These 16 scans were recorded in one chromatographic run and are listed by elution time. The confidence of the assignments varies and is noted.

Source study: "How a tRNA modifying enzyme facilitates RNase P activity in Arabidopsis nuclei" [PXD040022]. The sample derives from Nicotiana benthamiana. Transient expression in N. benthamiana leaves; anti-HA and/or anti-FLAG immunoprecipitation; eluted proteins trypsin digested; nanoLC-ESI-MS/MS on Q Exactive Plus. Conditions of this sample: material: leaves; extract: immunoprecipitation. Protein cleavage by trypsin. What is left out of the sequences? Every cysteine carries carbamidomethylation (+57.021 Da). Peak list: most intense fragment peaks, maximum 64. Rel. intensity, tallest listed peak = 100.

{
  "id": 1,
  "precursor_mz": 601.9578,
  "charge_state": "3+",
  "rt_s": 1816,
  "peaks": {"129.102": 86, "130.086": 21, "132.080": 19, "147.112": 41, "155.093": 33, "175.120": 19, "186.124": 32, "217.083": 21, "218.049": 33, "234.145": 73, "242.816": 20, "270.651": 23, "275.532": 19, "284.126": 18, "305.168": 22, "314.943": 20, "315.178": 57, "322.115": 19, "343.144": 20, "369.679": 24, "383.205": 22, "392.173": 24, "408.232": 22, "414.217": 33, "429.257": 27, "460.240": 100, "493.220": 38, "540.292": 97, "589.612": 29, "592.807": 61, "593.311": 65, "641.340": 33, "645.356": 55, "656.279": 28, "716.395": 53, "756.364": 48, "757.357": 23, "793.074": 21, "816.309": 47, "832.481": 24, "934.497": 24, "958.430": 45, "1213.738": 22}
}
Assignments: 147.112 [y1 +K], 234.145 [y2 +S], 460.240 [y4 +PE], 645.356 [y6 +GK], 716.395 [y7 +A], 315.178 [b3 +RGT], 540.292 [b5 +PQ], 270.651 [b5++], 641.340 [b6 +T], 756.364 [b7 +D], 958.430 [b9 +SD], 129.102 [y1-H2O], 130.086 [y1-NH3], 414.217 [y8-H2O++], 369.679 [b7-H2O++], 186.124 [internal GK], 217.083 [internal TD]
Candidates, best first:
1. RGTPQTDSDEAGKPESK at M+1 | firm, 99%
Chemical formula: C72H119N23O31; Cleavages seen: 10 of 16; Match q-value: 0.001; Precursor neutral mass: 1802.852 Da (M+1 peak); Residues the ladder does not order: R1-T3, P4-Q5, S8-D9, G12-K13, P14-E15

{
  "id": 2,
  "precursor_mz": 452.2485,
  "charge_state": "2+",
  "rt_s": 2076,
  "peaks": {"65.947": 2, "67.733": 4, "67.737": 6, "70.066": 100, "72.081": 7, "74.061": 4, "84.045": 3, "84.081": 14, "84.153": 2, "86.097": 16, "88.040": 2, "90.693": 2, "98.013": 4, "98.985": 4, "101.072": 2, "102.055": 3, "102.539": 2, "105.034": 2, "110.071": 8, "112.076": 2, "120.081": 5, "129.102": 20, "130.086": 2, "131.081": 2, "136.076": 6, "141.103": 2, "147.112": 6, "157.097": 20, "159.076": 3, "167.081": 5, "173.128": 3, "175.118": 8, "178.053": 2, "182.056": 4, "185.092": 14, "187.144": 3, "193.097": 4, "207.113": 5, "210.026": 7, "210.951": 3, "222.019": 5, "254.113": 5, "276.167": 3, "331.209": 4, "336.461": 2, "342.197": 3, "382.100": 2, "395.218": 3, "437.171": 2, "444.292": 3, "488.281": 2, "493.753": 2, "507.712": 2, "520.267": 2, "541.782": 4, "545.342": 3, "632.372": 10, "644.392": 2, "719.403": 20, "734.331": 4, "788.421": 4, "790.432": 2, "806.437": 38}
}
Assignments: 175.118 [y1 +R], 331.209 [y3 +GV], 444.292 [y4 +I], 545.342 [y5 +T], 632.372 [y6 +S], 719.403 [y7 +S], 806.437 [y8 +S], 185.092 [b2 +PS], 788.421 [y8-H2O], 167.081 [b2-H2O], 254.113 [b3-H2O], 157.097 [a2], 70.066 [Imm-P], 72.081 [Imm-V], 74.061 [Imm-T], 86.097 [Imm-L/I]
Candidates, best first:
1. PSSSTIGVR | firm, 99%
Chemical formula: C37H66N12O14; Cleavages seen: 7 of 8; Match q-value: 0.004; Precursor neutral mass: 902.482 Da; Residues the ladder does not order: G7-V8

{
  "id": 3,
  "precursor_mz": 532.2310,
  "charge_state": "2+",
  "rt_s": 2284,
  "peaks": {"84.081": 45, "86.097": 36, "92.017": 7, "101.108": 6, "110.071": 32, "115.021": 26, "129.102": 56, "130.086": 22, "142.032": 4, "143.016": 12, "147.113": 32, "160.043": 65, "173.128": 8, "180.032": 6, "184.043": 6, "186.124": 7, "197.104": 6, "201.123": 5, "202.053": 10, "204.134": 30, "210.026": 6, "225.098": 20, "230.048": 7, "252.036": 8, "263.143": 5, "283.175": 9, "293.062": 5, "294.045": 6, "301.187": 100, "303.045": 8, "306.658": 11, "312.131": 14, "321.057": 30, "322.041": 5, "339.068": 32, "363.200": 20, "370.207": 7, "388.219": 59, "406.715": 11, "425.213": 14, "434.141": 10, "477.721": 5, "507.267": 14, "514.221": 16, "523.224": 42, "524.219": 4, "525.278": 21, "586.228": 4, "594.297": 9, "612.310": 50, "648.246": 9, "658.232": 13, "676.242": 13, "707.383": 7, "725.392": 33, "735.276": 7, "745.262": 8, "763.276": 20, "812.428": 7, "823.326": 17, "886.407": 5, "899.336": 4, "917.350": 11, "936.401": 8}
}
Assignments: -
Candidates, best first: unassigned
Precursor neutral mass: 1062.447 Da

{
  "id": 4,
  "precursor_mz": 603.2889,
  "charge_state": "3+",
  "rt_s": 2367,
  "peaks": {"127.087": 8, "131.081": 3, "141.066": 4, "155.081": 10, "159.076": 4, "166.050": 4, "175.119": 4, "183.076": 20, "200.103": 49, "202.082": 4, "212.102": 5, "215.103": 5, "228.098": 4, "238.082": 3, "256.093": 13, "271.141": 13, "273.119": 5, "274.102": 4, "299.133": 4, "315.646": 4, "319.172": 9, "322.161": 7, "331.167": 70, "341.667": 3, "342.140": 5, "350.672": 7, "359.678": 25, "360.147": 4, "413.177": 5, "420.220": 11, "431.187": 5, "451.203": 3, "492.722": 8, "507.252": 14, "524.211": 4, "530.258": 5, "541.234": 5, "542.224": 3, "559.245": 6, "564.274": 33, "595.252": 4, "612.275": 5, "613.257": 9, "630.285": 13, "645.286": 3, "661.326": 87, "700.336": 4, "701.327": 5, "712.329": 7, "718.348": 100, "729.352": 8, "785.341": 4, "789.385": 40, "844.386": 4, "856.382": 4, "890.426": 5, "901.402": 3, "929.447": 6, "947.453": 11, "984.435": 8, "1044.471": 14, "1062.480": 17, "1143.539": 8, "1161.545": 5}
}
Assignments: 175.119 [y1 +R], 420.220 [y4 +SSA], 507.252 [y5 +S], 564.274 [y6 +G], 1044.471 [b9]
Candidates, best first:
1. DDQNSNNKKLSGSSSAR | speculative, 30%
2. NHM[Oxidation]AQRETRFGGSSGR at M+1 | speculative, 15%
Precursor neutral mass: 1806.845 Da

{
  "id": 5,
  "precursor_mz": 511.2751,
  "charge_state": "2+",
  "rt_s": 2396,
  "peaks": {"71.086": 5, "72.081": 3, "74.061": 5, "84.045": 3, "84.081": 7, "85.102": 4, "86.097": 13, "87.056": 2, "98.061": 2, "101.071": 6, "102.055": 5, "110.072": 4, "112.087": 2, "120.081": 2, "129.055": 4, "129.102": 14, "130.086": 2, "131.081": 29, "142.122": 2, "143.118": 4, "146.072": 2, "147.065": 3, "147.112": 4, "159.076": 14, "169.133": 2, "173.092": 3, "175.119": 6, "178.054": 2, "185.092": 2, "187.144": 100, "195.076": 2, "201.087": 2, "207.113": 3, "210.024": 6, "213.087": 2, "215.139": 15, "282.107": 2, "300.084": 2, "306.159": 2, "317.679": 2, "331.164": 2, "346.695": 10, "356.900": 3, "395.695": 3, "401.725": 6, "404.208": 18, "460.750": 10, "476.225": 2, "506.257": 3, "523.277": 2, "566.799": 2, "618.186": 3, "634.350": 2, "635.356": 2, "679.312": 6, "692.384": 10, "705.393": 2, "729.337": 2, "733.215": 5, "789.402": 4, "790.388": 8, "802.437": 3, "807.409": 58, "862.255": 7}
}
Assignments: 147.112 [y1 +K], 635.356 [y5], 692.384 [y6 +G], 346.695 [y6++], 807.409 [y7 +N[Deamidated]], 404.208 [y7++], 460.750 [y8++ +L], 215.139 [b2 +TL], 129.102 [y1-H2O], 130.086 [y1-NH3], 790.388 [y7-NH3], 395.695 [y7-NH3++], 74.061 [a1], 187.144 [a2], 476.225 [internal N[Deamidated]GFR], 84.045 [Imm-Q-NH3], 84.081 [Imm-K-NH3], 86.097 [Imm-L/I], 101.071 [Imm-Q], 112.087 [Imm-R-NH3], 120.081 [Imm-F]
Candidates, best first:
1. TLN[Deamidated]GFRQGK | firm, 99%
Chemical formula: C44H72N14O14; Cleavages seen: 5 of 8; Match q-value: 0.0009; Precursor neutral mass: 1020.536 Da; Residues the ladder does not order: F5-G8

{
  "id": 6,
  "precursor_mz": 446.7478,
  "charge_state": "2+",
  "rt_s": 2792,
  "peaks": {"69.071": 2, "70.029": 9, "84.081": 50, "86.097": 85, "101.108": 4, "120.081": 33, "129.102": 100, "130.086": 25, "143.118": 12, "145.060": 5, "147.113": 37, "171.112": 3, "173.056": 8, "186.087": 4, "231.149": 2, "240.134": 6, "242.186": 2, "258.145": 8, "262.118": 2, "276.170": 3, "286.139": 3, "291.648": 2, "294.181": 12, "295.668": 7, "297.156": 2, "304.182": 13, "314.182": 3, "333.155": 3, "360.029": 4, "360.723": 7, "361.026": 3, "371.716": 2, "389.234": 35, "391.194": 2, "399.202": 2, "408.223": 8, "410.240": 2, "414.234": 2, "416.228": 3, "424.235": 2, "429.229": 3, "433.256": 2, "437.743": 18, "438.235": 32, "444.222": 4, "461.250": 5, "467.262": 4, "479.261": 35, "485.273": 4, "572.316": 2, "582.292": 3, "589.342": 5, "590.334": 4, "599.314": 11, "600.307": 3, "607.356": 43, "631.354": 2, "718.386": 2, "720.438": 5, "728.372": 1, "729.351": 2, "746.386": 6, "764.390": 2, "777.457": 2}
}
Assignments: -
Candidates, best first: none found
Precursor neutral mass: 891.481 Da

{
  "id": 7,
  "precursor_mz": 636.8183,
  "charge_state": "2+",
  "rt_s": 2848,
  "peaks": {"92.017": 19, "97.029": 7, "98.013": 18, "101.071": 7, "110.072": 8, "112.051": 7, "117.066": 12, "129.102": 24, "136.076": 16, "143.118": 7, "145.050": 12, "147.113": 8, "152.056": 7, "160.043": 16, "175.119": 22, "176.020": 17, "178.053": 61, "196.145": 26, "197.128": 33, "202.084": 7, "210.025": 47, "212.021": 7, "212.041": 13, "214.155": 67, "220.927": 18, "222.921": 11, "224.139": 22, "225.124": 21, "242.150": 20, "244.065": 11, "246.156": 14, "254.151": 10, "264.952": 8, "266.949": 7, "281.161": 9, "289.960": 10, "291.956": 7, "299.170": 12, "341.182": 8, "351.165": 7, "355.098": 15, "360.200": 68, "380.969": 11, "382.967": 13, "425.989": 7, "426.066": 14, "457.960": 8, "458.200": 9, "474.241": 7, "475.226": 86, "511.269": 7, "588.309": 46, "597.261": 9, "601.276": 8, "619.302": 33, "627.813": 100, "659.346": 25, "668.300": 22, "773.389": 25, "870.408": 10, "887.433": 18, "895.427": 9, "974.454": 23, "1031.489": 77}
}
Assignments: 175.119 [y1 +R], 246.156 [y2 +A], 360.200 [y3 +N], 475.226 [y4 +N[Deamidated]], 588.309 [y5 +L], 659.346 [y6 +A], 773.389 [y7 +N], 887.433 [y8 +N], 974.454 [y9 +S], 1031.489 [y10 +G], 242.150 [b2 +QL], 299.170 [b3 +G], 458.200 [y4-NH3], 870.408 [y8-NH3], 224.139 [b2-H2O], 225.124 [b2-NH3], 281.161 [b3-H2O], 597.261 [b6-NH3], 668.300 [b7-NH3], 895.427 [b9-H2O], 101.071 [a1], 214.155 [a2], 627.813 [parent-H2O++], 202.084 [internal SN]
Candidates, best first:
1. QLGSNNALN[Deamidated]NAR | good, 95%
Chemical formula: C50H85N19O20; Cleavages seen: 10 of 11; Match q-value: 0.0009; Precursor neutral mass: 1271.622 Da; Residues the ladder does not order: Q1-L2

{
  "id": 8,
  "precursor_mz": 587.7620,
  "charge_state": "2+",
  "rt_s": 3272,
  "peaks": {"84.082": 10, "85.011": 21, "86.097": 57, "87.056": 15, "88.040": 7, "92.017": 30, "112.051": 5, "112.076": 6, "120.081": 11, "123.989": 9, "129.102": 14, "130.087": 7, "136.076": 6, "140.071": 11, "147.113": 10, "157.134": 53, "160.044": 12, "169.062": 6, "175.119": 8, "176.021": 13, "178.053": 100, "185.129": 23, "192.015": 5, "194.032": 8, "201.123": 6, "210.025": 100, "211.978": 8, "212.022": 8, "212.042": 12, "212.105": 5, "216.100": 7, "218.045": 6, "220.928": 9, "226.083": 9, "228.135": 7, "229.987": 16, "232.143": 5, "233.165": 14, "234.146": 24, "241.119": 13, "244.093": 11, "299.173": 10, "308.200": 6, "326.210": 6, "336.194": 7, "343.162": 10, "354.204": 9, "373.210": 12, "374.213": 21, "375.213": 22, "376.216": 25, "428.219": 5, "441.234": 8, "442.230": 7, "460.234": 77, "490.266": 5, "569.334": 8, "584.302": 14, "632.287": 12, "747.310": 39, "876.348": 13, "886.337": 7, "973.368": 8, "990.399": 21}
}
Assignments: 175.119 [y1 +R], 232.143 [y2 +G], 460.234 [y4 +PM], 632.287 [y6 +GD], 747.310 [y7 +N[Deamidated]], 876.348 [y8 +E], 990.399 [y9 +N], 185.129 [b2 +AL], 299.173 [b3 +N], 428.219 [b4 +E], 973.368 [y9-NH3], 157.134 [a2], 86.097 [Imm-L/I], 87.056 [Imm-N], 88.040 [Imm-D]
Candidates, best first:
1. ALNEN[Deamidated]GDPMGR | firm, 99%
Chemical formula: C46H75N15O19S; Cleavages seen: 7 of 10; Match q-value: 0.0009; Precursor neutral mass: 1173.509 Da; Residues the ladder does not order: A1-L2, G6-D7, P8-M9

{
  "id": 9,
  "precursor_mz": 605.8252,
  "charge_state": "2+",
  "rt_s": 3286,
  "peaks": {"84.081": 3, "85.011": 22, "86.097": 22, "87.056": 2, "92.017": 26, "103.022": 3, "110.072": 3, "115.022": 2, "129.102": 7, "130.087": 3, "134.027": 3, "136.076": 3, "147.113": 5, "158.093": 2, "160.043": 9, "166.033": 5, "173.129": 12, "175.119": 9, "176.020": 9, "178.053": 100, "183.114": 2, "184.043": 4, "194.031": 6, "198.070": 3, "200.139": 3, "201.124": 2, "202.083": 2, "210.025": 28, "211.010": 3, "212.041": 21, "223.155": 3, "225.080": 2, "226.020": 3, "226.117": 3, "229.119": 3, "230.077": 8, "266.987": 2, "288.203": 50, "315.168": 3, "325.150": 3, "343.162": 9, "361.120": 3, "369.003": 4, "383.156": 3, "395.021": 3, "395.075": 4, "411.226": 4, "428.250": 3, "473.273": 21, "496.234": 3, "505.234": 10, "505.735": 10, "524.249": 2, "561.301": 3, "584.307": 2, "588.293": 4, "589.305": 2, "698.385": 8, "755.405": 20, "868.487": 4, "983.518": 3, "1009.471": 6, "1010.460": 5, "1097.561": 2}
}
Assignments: 147.113 [y1 +K], 473.273 [y5], 698.385 [y7 +PQ], 755.405 [y8 +G], 868.487 [y9 +L], 1097.561 [y11 +N[Deamidated]N], 229.119 [b2 +LN[Deamidated]], 343.162 [b3 +N], 129.102 [y1-H2O], 130.087 [y1-NH3], 584.307 [y6-NH3], 325.150 [b3-H2O], 201.124 [a2], 315.168 [a3], 226.117 [internal PGA], 84.081 [Imm-K-NH3], 86.097 [Imm-L/I], 87.056 [Imm-N]
Candidates, best first:
1. LN[Deamidated]NLGPQPGATK | fair, 75%
2. LNN[Deamidated]LGPQPGATK | speculative, 20%
Precursor neutral mass: 1209.636 Da

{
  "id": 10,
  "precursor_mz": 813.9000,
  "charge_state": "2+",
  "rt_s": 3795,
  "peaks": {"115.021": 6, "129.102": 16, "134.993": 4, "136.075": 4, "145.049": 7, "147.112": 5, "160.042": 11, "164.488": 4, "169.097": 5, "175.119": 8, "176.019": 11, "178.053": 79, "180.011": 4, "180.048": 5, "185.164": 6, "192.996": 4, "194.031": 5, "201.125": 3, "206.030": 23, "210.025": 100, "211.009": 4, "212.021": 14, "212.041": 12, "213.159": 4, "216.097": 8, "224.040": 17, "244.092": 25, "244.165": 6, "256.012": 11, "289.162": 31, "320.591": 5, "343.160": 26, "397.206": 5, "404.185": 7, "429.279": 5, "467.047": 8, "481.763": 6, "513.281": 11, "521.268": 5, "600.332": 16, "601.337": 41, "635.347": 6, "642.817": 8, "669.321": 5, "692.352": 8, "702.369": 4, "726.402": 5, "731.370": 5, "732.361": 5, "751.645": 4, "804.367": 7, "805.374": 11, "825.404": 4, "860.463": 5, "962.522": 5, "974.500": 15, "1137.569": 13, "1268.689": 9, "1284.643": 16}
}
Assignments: 175.119 [y1 +R], 289.162 [y2 +N], 404.185 [y3 +N[Deamidated]], 732.361 [y6 +TQV], 860.463 [y7 +K], 974.500 [y8 +N], 1137.569 [y9 +Y], 1284.643 [y10 +F], 642.817 [y10++], 692.352 [y11++ +V], 244.092 [b2 +N[Deamidated]Q], 343.160 [b3 +V], 216.097 [a2], 805.374 [parent-NH3++], 136.075 [Imm-Y]
Candidates, best first:
1. N[Deamidated]QVFYNKTQVN[Deamidated]NR | tentative, 50%
2. NQ[Deamidated]VFYNKTQVN[Deamidated]NR | tentative, 40%
Precursor neutral mass: 1625.785 Da

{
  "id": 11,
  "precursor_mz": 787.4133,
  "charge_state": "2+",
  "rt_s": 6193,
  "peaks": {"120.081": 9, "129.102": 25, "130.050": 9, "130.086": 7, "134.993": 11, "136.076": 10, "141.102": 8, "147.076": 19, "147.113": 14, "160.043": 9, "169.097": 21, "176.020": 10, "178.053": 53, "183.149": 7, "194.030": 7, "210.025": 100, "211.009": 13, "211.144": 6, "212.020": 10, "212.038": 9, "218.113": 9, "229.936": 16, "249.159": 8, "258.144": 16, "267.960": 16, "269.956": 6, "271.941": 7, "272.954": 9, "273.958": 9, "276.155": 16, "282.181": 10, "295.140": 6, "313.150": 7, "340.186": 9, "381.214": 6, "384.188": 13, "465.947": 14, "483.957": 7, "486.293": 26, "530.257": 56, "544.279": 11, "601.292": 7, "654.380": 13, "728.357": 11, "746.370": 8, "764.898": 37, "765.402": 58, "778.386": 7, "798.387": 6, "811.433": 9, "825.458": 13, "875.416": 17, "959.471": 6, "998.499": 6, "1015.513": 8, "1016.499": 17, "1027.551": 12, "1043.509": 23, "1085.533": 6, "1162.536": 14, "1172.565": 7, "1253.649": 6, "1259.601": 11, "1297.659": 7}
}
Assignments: -
Candidates, best first: not identified
Precursor neutral mass: 1572.812 Da

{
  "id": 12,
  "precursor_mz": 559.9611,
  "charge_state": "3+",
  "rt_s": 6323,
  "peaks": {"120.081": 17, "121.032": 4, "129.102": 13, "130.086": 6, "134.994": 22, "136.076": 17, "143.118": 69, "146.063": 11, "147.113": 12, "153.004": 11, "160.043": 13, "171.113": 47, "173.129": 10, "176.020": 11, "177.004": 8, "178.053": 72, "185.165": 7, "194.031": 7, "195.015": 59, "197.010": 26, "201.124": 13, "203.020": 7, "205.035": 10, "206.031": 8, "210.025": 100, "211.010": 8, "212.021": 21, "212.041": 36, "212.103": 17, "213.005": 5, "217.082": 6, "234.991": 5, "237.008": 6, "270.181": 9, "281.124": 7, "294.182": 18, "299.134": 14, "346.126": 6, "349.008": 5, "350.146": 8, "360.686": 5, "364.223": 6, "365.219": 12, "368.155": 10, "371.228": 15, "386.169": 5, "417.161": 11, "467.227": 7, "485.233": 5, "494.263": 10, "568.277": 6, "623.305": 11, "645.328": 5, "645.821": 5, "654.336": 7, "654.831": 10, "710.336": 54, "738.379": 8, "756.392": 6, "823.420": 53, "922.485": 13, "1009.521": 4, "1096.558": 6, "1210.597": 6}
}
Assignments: 147.113 [y1 +K], 294.182 [y2 +F], 365.219 [y3 +A], 494.263 [y4 +E], 623.305 [y5 +E], 710.336 [y6 +S], 823.420 [y7 +L], 922.485 [y8 +V], 1009.521 [y9 +S], 1096.558 [y10 +S], 1210.597 [y11 +N], 654.336 [y12++ +P], 171.113 [b2 +AV], 270.181 [b3 +V], 371.228 [b4 +T], 756.392 [b8], 129.102 [y1-H2O], 130.086 [y1-NH3], 645.328 [y12-H2O++], 645.821 [y12-NH3++], 738.379 [b8-H2O], 143.118 [a2], 281.124 [internal PNS-H2O], 299.134 [internal PNS], 346.126 [internal SEE], 386.169 [internal PNSS], 417.161 [internal SEEA], 485.233 [internal PNSSV], 120.081 [Imm-F], 654.831 [y12++ 13C]
Candidates, best first:
1. AVVTPNSSVLSEEAFK | firm, 99%
Chemical formula: C74H120N18O26; Cleavages seen: 14 of 15; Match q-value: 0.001; Precursor neutral mass: 1676.861 Da; Residues the ladder does not order: A1-V2

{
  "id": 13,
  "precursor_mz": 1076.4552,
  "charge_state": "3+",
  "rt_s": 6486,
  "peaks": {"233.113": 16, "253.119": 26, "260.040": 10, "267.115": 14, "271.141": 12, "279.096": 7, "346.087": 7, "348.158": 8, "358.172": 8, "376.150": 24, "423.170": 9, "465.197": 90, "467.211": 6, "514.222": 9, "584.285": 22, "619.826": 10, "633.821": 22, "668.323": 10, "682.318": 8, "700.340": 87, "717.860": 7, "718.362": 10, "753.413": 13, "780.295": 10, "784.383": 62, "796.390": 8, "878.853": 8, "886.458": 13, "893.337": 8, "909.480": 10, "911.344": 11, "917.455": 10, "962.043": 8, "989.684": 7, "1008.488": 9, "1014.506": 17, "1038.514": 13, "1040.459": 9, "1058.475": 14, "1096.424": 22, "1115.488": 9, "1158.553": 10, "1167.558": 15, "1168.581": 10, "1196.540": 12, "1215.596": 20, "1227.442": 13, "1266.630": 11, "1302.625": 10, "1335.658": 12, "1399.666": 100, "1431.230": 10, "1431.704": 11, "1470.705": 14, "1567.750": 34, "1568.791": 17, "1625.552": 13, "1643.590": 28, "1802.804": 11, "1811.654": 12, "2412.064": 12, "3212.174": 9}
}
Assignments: 233.113 [y2 +VD], 886.458 [y8], 1014.506 [y10 +GA], 1158.553 [y12 +GS], 1215.596 [y13 +G], 1302.625 [y14 +S], 1399.666 [y15 +P], 700.340 [y15++], 1470.705 [y16 +A], 1567.750 [y17 +P], 784.383 [y17++], 423.170 [b3 +MYQ], 780.295 [b8], 911.344 [b9 +M], 1096.424 [b12 +GGA], 358.172 [y6-NH3++], 893.337 [b9-H2O], 267.115 [a2], 346.087 [internal DDD]
Candidates, best first:
1. MYQGAGGDMGGAM[Oxidation]DDDAPAPSGGSGAGPKIEEVD at M+1 | good, 90%
Chemical formula: C130H200N36O54S3; Cleavages seen: 13 of 33; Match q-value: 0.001; Precursor neutral mass: 3226.344 Da (M+1 peak); Residues the ladder does not order: M1-Q3, G4-D8, G10-A12, M13-A17, G23-S24, G25-A26, G27-E32, V33-D34

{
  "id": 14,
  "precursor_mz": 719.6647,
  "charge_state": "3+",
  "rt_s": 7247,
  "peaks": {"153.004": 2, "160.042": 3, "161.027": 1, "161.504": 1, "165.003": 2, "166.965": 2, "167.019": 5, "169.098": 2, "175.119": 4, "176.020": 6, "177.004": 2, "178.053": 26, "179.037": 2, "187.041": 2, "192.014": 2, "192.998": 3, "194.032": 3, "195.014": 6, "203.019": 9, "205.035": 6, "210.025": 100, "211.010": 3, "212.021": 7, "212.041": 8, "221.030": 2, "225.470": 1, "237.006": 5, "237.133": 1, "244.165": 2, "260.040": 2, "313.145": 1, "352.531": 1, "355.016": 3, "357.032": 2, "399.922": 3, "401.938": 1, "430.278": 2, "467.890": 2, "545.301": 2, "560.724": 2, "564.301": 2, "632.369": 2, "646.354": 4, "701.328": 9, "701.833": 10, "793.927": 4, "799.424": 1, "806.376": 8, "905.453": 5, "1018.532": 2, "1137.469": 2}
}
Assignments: 175.119 [y1 +R], 430.278 [y4 +LAA], 545.301 [y5 +D], 646.354 [y6 +T], 806.376 [y7 +C], 905.453 [y8 +V], 1018.532 [y9 +L], 1137.469 [b10], 560.724 [b10-NH3++]
Candidates, best first:
1. FKSDEGDCPTLVCTDLAAR at M+2 | good, 90%
Chemical formula: C89H143N25O33S2; Cleavages seen: 7 of 18; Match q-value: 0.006; Precursor neutral mass: 2155.972 Da (M+2 peak); Residues the ladder does not order: F1-T10, L16-A18

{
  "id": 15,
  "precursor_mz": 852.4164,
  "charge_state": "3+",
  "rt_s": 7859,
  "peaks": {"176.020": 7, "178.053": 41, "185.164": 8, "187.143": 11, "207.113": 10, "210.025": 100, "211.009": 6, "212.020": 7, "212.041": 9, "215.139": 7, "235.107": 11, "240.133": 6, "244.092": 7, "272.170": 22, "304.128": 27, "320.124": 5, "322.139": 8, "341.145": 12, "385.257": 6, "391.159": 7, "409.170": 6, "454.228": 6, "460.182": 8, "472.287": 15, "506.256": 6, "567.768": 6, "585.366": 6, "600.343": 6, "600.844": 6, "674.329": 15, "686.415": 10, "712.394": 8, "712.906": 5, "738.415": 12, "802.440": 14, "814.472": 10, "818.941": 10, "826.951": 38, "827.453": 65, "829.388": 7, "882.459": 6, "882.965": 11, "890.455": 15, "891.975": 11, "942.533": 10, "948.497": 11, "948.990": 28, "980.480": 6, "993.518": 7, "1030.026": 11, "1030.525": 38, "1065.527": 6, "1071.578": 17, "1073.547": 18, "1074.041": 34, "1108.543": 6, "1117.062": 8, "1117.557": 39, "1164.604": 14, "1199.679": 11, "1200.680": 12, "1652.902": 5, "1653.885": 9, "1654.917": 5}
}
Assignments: 272.170 [y2 +PR], 385.257 [y3 +L], 472.287 [y4 +S], 585.366 [y5 +L], 686.415 [y6 +T], 814.472 [y7 +Q], 942.533 [y8 +Q], 1071.578 [y9 +E], 1199.679 [y10 +K], 600.343 [y10++], 1652.902 [y14], 826.951 [y14++], 948.990 [y16++ +N[Deamidated]E], 1030.525 [y17++ +Y], 1074.041 [y18++ +S], 1117.557 [y19++ +S], 322.139 [b3 +SSF], 409.170 [b4 +S], 712.394 [y12-NH3++], 882.459 [y15-H2O++], 882.965 [y15-NH3++], 1065.527 [y18-NH3++], 1108.543 [y19-H2O++], 304.128 [b3-H2O], 391.159 [b4-H2O], 187.143 [internal TL-CO], 207.113 [internal SF-CO], 215.139 [internal TL], 235.107 [internal SF], 244.092 [internal DQ], 341.145 [internal PDQ], 454.228 [internal PDQL], 600.844 [y10++ 13C], 827.453 [y14++ 13C], 1200.680 [y10 13C]
Candidates, best first:
1. SSFSSYN[Deamidated]EPDQLKEQQTLSLPR | tentative, 50%
2. SSFSSYNEPDQ[Deamidated]LKEQQTLSLPR | speculative, 35%
3. SSFSSYNEPDQLKEQQTLSLPR at M+1 | speculative, 10%
Precursor neutral mass: 2554.227 Da

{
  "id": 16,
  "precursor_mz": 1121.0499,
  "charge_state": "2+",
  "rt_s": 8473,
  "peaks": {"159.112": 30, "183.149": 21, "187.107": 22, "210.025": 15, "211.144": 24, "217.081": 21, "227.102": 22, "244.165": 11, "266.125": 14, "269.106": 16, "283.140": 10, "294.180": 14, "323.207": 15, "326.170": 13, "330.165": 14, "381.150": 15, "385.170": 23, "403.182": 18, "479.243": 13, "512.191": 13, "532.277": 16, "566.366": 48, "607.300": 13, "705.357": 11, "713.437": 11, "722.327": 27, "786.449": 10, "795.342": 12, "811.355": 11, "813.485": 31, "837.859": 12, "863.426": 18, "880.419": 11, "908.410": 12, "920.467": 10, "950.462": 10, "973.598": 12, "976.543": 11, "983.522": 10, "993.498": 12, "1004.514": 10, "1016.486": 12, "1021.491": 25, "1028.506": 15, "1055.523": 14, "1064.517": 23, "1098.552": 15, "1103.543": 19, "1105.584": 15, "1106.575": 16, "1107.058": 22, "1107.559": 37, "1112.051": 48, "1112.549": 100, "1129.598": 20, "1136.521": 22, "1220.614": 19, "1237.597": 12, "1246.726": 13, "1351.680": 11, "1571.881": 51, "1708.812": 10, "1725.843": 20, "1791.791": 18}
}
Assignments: 294.180 [y2 +FK], 705.357 [y6], 1004.514 [y8 +WL], 1725.843 [y14], 863.426 [y14++], 187.107 [b2 +SV], 403.182 [b4 +SE], 1237.597 [b11], 1708.812 [y14-NH3], 385.170 [b4-H2O], 159.112 [a2], 1112.051 [parent-H2O++], 1112.549 [parent-NH3++], 283.140 [internal N[Ammonia-loss]GK], 330.165 [internal SEL], 381.150 [internal HQD], 479.243 [internal PIMH], 512.191 [internal MHQD], 607.300 [internal PIMHQ], 722.327 [internal PIMHQD]
Candidates, best first:
1. SVSELPIMHQDWLN[Ammonia-loss]GKEFK | speculative, 35%
Precursor neutral mass: 2240.085 Da